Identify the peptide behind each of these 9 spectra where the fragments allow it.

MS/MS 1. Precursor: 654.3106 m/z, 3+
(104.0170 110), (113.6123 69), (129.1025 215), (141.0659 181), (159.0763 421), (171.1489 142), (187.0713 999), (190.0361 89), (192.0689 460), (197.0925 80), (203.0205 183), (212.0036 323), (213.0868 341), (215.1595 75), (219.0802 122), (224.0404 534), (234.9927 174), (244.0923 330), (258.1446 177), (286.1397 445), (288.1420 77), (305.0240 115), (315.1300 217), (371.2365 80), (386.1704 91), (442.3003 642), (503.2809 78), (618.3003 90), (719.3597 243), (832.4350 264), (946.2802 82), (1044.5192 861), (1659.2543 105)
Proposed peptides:
- GEVVNEAAM(+15.99)PDLTDDQLK, probability 0.90
Mods: oxidation on M9 | Protein match: Pyruvate dehydrogenase E1 component subunit alpha (pdhA, P21881) | Location: 33-50 | Observed mass: 1959.910 Da
Fragment assignments: [(129.1025, "y1-H2O"), (159.0763, "a2"), (187.0713, "b2"), (213.0868, "internal PD"), (219.0802, "internal AM(+15.99)"), (244.0923, "internal NE"), (258.1446, "a3"), (286.1397, "b3"), (315.1300, "internal NEA"), (503.2809, "y4"), (719.3597, "y6"), (832.4350, "y7"), (1044.5192, "y9")]

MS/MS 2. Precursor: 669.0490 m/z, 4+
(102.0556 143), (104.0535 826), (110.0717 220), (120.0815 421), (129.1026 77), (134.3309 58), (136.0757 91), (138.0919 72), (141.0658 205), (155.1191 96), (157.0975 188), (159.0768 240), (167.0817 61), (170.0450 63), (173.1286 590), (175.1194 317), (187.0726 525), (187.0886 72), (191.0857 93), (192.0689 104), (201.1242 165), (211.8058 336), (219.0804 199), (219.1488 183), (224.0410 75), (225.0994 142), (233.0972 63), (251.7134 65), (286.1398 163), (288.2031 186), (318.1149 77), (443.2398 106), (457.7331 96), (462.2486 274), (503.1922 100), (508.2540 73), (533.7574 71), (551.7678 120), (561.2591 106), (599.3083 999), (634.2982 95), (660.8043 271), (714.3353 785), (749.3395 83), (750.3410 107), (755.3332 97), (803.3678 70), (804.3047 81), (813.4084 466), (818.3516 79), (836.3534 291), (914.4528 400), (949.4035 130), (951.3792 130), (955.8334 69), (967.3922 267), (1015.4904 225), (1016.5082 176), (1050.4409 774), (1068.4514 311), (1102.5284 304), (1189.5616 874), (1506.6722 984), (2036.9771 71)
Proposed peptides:
- VFSHYDSMTVGEMSSTTVDHC[+71.0371]IR, probability 0.90
Protein match: Trehalose-6-phosphate hydrolase (treA, P39795) | Location: 243-265 | Observed mass: 2672.167 Da
Fragment assignments: [(102.0556, "E immonium"), (104.0535, "M immonium"), (110.0717, "H immonium"), (120.0815, "F immonium"), (129.1026, "internal VG-CO"), (136.0757, "Y immonium"), (157.0975, "internal VG"), (159.0768, "internal GE-CO"), (173.1286, "internal TV-CO"), (175.1194, "y1"), (187.0726, "internal GE"), (191.0857, "internal SM-CO"), (201.1242, "internal TV"), (219.0804, "internal SM"), (219.1488, "a2"), (225.0994, "internal SH"), (233.0972, "internal MT"), (286.1398, "internal VGE"), (288.2031, "y2"), (457.7331, "y7(2+)"), (462.2486, "y3"), (503.1922, "internal SHYD"), (508.2540, "y8(2+)"), (551.7678, "y9(2+)"), (599.3083, "y4"), (634.2982, "b5"), (660.8043, "y11(2+)"), (714.3353, "y5"), (803.3678, "y14(2+)"), (813.4084, "y6"), (818.3516, "b7-H2O"), (836.3534, "b7"), (914.4528, "y7"), (967.3922, "b8"), (1015.4904, "y8"), (1050.4409, "b9-H2O"), (1068.4514, "b9"), (1102.5284, "y9"), (1189.5616, "y10"), (1506.6722, "y13")]

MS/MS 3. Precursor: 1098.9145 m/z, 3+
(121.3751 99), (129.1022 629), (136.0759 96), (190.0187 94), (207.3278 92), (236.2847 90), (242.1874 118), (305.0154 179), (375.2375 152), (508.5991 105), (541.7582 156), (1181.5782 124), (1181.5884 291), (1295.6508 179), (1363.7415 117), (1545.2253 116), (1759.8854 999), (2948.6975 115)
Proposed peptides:
- LYQHHQFQVIIKPSPDNIQELYLDSLR, probability 0.60
Observed mass: 3293.722 Da
Fragment assignments: [(136.0759, "Y immonium"), (242.1874, "internal IK"), (375.2375, "y3"), (541.7582, "b8(2+)"), (1181.5884, "b9"), (1363.7415, "y11"), (1759.8854, "y15")]

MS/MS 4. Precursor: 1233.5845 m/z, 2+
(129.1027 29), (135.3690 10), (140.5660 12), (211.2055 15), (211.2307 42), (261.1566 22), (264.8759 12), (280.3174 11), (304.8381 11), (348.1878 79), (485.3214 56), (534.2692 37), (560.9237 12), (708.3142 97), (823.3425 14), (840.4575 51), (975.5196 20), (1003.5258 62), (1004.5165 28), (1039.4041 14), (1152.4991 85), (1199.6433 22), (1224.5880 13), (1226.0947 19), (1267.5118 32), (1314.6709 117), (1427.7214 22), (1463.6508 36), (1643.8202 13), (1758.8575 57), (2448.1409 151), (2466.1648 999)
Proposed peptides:
- RISKPEEYPVDLSEDC[+71.0371]WSNK, probability 0.90
Protein match: Nicotinate phosphoribosyltransferase (pncB, O32090) | Location: 453-472 | Observed mass: 2465.154 Da
Fragment assignments: [(129.1027, "y1-H2O"), (261.1566, "y2"), (348.1878, "y3"), (485.3214, "b4"), (534.2692, "y4"), (708.3142, "y5"), (823.3425, "y6"), (840.4575, "b7"), (1003.5258, "b8"), (1152.4991, "y9"), (1199.6433, "b10"), (1224.5880, "precursor-H2O(2+)"), (1314.6709, "b11"), (1463.6508, "y12"), (1643.8202, "b14"), (1758.8575, "b15"), (2466.1648, "precursor")]

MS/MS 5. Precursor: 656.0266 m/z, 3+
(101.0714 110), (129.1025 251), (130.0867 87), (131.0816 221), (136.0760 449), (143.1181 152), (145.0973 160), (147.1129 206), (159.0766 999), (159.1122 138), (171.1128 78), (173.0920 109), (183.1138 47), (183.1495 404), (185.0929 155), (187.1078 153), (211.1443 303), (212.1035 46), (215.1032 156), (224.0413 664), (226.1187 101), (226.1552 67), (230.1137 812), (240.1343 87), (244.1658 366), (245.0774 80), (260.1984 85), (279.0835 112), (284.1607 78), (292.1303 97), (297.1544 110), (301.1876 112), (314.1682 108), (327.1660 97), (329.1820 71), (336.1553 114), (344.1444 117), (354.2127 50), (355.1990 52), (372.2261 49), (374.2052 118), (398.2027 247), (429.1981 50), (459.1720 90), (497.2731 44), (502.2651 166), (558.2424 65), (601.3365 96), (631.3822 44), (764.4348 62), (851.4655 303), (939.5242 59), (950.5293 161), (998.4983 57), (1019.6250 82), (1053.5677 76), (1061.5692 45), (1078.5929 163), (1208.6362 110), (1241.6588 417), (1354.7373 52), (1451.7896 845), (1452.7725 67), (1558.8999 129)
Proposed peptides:
- TGAVSVPIYQVSTYKQPK, probability 0.99
Mods: none | Protein match: Cystathionine gamma-lyase (mccB, O05394) | Location: 18-35 | Observed mass: 1965.058 Da
Fragment assignments: [(101.0714, "Q immonium"), (129.1025, "y1-H2O"), (130.0867, "y1-NH3"), (131.0816, "a2"), (136.0760, "Y immonium"), (143.1181, "internal AV-CO"), (147.1129, "y1"), (159.0766, "b2"), (159.1122, "internal VS-CO"), (171.1128, "internal AV"), (183.1495, "internal PI-CO"), (187.1078, "internal VS"), (211.1443, "internal PI"), (212.1035, "b3-H2O"), (226.1187, "internal QP"), (226.1552, "y2-H2O"), (230.1137, "b3"), (244.1658, "y2"), (284.1607, "internal SVP"), (292.1303, "internal YQ"), (301.1876, "a4"), (329.1820, "b4"), (354.2127, "y3-H2O"), (355.1990, "y3-NH3"), (372.2261, "y3"), (374.2052, "y6-NH3(2+)"), (398.2027, "b5-H2O"), (497.2731, "b6-H2O"), (502.2651, "internal PIYQ"), (601.3365, "internal PIYQV"), (764.4348, "y6"), (851.4655, "y7"), (950.5293, "y8"), (1061.5692, "y9-NH3"), (1078.5929, "y9"), (1241.6588, "y10"), (1354.7373, "y11"), (1451.7896, "y12")]

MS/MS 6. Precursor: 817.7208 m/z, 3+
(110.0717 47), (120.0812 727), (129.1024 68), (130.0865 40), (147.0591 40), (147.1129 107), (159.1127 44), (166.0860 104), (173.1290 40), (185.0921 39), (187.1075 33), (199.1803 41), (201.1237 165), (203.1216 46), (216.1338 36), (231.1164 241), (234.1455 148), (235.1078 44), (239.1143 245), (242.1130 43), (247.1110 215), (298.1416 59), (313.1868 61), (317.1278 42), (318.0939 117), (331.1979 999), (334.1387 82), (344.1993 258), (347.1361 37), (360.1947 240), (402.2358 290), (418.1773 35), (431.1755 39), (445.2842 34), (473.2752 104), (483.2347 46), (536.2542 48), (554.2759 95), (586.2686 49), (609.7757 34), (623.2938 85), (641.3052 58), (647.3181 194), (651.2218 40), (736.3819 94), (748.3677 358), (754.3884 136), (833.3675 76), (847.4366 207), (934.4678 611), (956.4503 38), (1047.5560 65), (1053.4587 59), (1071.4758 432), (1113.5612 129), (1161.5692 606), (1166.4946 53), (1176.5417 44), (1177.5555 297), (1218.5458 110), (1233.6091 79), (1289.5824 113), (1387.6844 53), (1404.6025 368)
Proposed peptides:
- HTPFASLSDDFADISVTC[+71.0371]AAPSK, probability 0.90
Protein match: Cystathionine beta-lyase PatB (patB, Q08432) | Location: 212-234 | Observed mass: 2450.141 Da
Fragment assignments: [(110.0717, "H immonium"), (120.0812, "F immonium"), (129.1024, "y1-H2O"), (130.0865, "y1-NH3"), (147.1129, "y1"), (159.1127, "internal SV-CO"), (173.1290, "internal SL-CO"), (185.0921, "internal PS"), (187.1075, "internal SV"), (201.1237, "internal SL"), (216.1338, "y2-H2O"), (234.1455, "y2"), (239.1143, "b2"), (313.1868, "y3-H2O"), (317.1278, "internal C[+71.0371]AA"), (318.0939, "internal SDD"), (331.1979, "y3"), (334.1387, "internal DFA"), (347.1361, "internal TC[+71.0371]A"), (402.2358, "y4"), (418.1773, "internal TC[+71.0371]AA"), (431.1755, "internal LSDD"), (473.2752, "y5"), (483.2347, "b4"), (554.2759, "b5"), (609.7757, "b11(2+)"), (623.2938, "b6-H2O"), (641.3052, "b6"), (647.3181, "y6"), (736.3819, "b7-H2O"), (748.3677, "y7"), (754.3884, "b7"), (847.4366, "y8"), (934.4678, "y9"), (956.4503, "b9"), (1047.5560, "y10"), (1053.4587, "b10-H2O"), (1071.4758, "b10"), (1218.5458, "b11"), (1233.6091, "y12"), (1289.5824, "b12"), (1404.6025, "b13")]

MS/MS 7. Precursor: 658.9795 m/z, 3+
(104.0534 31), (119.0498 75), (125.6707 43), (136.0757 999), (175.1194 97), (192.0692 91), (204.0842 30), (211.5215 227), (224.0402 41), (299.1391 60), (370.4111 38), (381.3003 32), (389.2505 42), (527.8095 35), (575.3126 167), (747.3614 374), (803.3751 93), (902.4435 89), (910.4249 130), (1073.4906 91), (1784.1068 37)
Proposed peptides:
- KNNEMSVVYYGDGETIR, probability 0.90
Mods: none | Protein match: Poly(glycerol-phosphate) alpha-glucosyltransferase (tagE, P13484) | Location: 130-146 | Observed mass: 1973.917 Da
Fragment assignments: [(104.0534, "M immonium"), (136.0757, "Y immonium"), (175.1194, "y1"), (389.2505, "y3"), (575.3126, "y5"), (747.3614, "y7"), (803.3751, "b7"), (902.4435, "b8"), (910.4249, "y8"), (1073.4906, "y9")]

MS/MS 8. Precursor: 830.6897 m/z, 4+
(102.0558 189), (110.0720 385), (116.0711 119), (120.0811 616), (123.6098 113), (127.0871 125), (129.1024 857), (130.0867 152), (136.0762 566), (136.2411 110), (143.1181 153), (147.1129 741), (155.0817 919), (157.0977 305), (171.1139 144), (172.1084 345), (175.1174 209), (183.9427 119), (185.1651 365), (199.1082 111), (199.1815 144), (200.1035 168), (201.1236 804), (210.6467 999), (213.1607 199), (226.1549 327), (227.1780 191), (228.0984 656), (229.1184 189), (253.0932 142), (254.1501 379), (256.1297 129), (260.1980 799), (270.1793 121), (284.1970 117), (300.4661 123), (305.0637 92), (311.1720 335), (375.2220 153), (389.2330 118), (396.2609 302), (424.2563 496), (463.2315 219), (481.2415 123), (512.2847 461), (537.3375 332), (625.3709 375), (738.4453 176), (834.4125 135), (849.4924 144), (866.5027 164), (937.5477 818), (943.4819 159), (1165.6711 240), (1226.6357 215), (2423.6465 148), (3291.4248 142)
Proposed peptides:
- GSTPGVGLISPPPHHDIYSIEDLAQLIHDLK, probability 0.90
Mods: none | Protein match: Glutamate synthase [NADPH] large chain (gltA, P39812) | Location: 969-999 | Observed mass: 3318.730 Da
Fragment assignments: [(102.0558, "E immonium"), (110.0720, "H immonium"), (129.1024, "y1-H2O"), (130.0867, "y1-NH3"), (136.0762, "Y immonium"), (147.1129, "y1"), (228.0984, "b3-H2O"), (254.1501, "internal PGV"), (256.1297, "internal TPG"), (260.1980, "y2"), (270.1793, "internal VGL"), (284.1970, "internal GLI"), (311.1720, "internal PGVG"), (375.2220, "y3"), (424.2563, "internal PGVGL"), (481.2415, "b6-H2O"), (512.2847, "y4"), (537.3375, "internal PGVGLI"), (625.3709, "y5"), (738.4453, "y6"), (849.4924, "y7-NH3"), (866.5027, "y7"), (937.5477, "y8"), (943.4819, "y16(2+)"), (1165.6711, "y10")]

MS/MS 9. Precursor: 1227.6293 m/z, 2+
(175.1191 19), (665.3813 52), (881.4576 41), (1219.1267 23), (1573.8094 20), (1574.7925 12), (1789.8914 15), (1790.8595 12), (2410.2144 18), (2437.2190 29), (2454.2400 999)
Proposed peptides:
- YFTGVPSPVKRPEDTDMVIFR, probability 0.60
Observed mass: 2453.244 Da
Fragment assignments: [(175.1191, "y1"), (665.3813, "y5"), (881.4576, "y7"), (1219.1267, "precursor-NH3(2+)"), (1573.8094, "b14"), (1789.8914, "b16")]

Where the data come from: The specimen is from Bacillus subtilis subsp. subtilis str. 168. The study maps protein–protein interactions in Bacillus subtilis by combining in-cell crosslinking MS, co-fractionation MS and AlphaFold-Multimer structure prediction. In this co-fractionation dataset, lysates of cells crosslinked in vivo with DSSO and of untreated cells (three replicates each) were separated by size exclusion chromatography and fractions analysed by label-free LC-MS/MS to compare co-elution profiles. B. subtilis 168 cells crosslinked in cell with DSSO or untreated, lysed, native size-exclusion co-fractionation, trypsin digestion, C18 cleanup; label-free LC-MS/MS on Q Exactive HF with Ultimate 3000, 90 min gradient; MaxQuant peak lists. Proteolysis: trypsin.